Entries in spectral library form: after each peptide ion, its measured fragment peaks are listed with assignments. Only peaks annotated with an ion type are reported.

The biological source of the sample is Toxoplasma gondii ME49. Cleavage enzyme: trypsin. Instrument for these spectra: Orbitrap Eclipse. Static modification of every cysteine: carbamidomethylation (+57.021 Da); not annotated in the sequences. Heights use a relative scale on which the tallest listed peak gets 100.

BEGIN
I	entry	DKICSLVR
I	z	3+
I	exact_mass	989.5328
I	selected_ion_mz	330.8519
#Peak m/z,norm. int.,Ion
86.096,100,imm(L/I)
274.188,91,y_2
175.119,87,y_1
84.081,33,imm(K-NH3)
387.272,27,y_3
226.119,27,b_2-H2O
474.305,25,y_4
133.043,22,imm(C(cam))
244.130,20,b_2
257.161,19,y_2-NH3
158.092,17,y_1-NH3
339.204,14,b_3-H2O
357.215,14,b_3
173.129,12,SL-CO internal
88.039,11,a_1
634.335,9,y_5
201.124,9,SL internal
END
Assignment confidence: confident

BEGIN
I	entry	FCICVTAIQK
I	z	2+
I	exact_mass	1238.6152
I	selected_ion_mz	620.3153
#Peak m/z,norm. int.,Ion
120.080,100,imm(F)
819.440,70,y_7
129.102,69,y_1-H2O
932.530,60,y_8
308.107,48,b_2
86.096,41,imm(L/I)
147.112,27,y_1
802.409,24,y_7-NH3
459.291,23,y_4
659.417,22,y_6
611.319,20,parent-H2O++
560.344,18,y_5
101.071,12,imm(Q)
END
Assignment confidence: confident

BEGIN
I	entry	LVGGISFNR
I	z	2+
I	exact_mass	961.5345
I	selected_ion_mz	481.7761
#Peak m/z,norm. int.,Ion
750.390,100,y_7
86.096,60,imm(L/I)
185.165,43,a_2
120.081,35,imm(F)
693.372,16,y_6
523.263,13,y_4
849.454,13,y_8
175.119,9,y_1
213.160,9,b_2
733.365,5,y_7-NH3
732.378,4,y_7-H2O
272.135,3,y_2-NH3
506.235,3,y_4-NH3
289.162,3,y_2
270.181,3,b_3
END
Assignment confidence: confident